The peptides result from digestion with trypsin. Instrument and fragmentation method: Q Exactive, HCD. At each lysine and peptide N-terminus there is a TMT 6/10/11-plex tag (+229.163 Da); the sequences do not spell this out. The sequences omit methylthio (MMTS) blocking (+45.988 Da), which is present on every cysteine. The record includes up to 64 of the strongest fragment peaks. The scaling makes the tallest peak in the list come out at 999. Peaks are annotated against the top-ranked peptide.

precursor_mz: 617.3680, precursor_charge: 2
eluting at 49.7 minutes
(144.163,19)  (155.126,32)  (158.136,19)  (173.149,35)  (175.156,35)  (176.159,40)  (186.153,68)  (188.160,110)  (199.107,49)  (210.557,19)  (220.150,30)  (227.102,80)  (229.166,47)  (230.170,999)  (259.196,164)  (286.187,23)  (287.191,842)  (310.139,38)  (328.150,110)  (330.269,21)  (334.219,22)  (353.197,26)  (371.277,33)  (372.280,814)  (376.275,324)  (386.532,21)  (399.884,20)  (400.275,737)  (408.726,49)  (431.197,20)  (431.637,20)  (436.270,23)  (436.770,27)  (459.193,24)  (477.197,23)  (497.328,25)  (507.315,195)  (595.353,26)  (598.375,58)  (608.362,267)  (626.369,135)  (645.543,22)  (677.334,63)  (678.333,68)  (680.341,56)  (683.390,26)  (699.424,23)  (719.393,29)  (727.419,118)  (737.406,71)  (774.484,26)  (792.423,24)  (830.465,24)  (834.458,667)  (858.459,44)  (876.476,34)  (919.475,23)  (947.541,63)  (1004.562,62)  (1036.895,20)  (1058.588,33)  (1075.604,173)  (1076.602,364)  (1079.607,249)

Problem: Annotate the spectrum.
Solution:
internal-PE-28 199.107
internal-PE 227.102
cleaved tag 230.170
a_1 259.196
b_1 287.191
internal-PET-18 310.139
internal-PET 328.150
a_2 372.280
y_1 376.275
b_2 400.275
y_5-18^2+ 408.726
internal-PETM 459.193
b_3 497.328
y_2 507.315
a_4 598.375
y_3 608.362
b_4 626.369
a_5 699.424
y_4-18 719.393
b_5 727.419
y_4 737.406
a_6 830.465
y_5 834.458
b_6 858.459
y_6 947.541

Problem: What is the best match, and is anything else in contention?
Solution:
1. GLPETMK (prob. 99%)

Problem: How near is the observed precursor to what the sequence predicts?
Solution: The mass error is +0.8 ppm, as the calculated m/z is 617.3675.

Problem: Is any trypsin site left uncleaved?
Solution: None present.